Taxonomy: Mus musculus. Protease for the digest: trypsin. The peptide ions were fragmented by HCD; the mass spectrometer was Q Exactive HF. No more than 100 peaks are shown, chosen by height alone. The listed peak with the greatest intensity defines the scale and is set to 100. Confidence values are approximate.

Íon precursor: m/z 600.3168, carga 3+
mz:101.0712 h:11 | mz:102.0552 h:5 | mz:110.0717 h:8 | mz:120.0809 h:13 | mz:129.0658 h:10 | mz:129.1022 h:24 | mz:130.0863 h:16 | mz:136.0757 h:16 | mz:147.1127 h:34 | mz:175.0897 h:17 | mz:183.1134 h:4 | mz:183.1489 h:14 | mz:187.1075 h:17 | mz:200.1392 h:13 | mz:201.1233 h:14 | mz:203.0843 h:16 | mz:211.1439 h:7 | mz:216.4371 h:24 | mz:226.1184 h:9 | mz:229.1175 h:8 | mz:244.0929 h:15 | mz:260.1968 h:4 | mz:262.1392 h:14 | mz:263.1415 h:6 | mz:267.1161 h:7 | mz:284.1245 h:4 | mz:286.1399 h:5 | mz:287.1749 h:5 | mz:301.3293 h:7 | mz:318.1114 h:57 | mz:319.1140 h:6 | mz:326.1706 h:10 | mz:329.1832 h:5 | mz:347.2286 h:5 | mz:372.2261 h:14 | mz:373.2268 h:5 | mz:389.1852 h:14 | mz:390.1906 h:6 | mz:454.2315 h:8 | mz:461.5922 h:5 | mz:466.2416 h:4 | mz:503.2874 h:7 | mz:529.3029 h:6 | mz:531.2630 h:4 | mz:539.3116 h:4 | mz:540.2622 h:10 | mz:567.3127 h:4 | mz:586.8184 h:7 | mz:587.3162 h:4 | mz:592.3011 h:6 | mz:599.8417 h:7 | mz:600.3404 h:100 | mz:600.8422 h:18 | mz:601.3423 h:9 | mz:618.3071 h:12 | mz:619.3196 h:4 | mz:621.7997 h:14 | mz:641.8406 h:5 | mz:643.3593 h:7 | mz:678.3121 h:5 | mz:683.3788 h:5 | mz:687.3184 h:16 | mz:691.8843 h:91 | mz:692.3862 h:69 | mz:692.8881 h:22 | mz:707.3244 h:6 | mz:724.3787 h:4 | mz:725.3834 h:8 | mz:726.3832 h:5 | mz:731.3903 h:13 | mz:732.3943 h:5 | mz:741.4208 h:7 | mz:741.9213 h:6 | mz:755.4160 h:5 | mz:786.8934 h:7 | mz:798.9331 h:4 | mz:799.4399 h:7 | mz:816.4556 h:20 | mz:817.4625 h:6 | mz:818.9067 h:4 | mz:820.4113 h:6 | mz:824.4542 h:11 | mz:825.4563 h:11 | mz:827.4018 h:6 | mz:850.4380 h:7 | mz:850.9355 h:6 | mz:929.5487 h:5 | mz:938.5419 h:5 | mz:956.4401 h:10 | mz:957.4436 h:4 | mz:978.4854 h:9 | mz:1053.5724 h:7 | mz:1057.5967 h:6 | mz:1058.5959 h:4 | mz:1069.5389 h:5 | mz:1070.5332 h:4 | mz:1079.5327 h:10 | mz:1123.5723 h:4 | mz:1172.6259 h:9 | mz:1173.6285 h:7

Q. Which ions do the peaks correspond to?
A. 691.8843 is y12(2+), 692.3862 is y12(2+) isotope, 318.1114 is b3, 147.1127 is y1, 129.1022 is y1-H2O, 692.8881 is y12(2+) 2nd isotope, 816.4556 is y7, 175.0897 is a2, 130.0863 is y1-NH3, 203.0843 is b2, 101.0712 is immonium Q, 326.1706 is PLD internal, 1172.6259 is y10, 454.2315 is PLDQ internal, 586.8184 is y10(2+), 850.4380 is y15(2+), 643.3593 is y11(2+), 741.4208 is y13(2+), 1173.6285 is y10 isotope, 799.4399 is y14(2+) isotope, 319.1140 is b3 isotope, 741.9213 is y13(2+) isotope, 529.3029 is y9(2+), 850.9355 is y15(2+) isotope, 817.4625 is y7 isotope, 1057.5967 is y9, 929.5487 is y8, 683.3788 is y12-NH3(2+), 347.2286 is y3, 102.0552 is immonium E, 567.3127 is PLDQL internal, 587.3162 is y10(2+) isotope, 1058.5959 is y9 isotope, 798.9331 is y14(2+), 260.1968 is y2

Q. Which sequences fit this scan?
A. VCDVPLDQLPRSESLK
Probability: 99%

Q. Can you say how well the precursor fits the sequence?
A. The computed m/z is 600.3171; the error is therefore -0.5 ppm.

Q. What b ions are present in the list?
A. b2 and b3.

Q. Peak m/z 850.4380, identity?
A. The annotation at m/z 850.4380 is y15(2+), which stands for the last 15 residues (CDVPLDQLPRSESLK), charge 2+.

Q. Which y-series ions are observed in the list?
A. y1, y2, y3, y7, y8, y9, y10, y11, y12, y13, y14 and y15.